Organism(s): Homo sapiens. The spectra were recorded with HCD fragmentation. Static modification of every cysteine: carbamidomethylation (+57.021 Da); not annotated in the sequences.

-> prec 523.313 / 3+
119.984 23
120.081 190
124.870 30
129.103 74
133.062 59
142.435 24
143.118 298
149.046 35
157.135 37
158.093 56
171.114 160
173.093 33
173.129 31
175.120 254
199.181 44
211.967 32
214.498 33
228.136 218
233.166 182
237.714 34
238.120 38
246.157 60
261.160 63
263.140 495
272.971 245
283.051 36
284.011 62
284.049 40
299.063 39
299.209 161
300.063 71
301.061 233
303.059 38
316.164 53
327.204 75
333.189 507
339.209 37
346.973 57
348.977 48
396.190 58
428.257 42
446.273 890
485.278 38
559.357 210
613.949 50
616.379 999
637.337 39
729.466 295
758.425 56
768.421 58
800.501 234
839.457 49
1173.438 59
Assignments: 143.118 = a2, 158.093 = y1-NH3, 171.114 = b2, 175.120 = y1, 228.136 = b3, 246.157 = y2, 299.209 = a4, 316.164 = y3-NH3, 327.204 = b4, 333.189 = y3, 428.257 = y4-H2O, 446.273 = y4, 559.357 = y5, 616.379 = y6, 637.337 = b8-H2O, 729.466 = y7, 768.421 = b9, 800.501 = y8, 839.457 = b10
Proposed peptide: VAGVVGN[Deamidated]GLALGILSAR
Confidence in the match: very strong
PTMs: deamidation on N7; Share of listed intensity explained: 64%; Cleavages seen: 11 of 16; Protein match: Prostacyclin receptor (PTGIR, P43119); Organism: Homo sapiens; Measured neutral mass: 1566.917 Da; Order taken from the database: V1-A2, V5-L9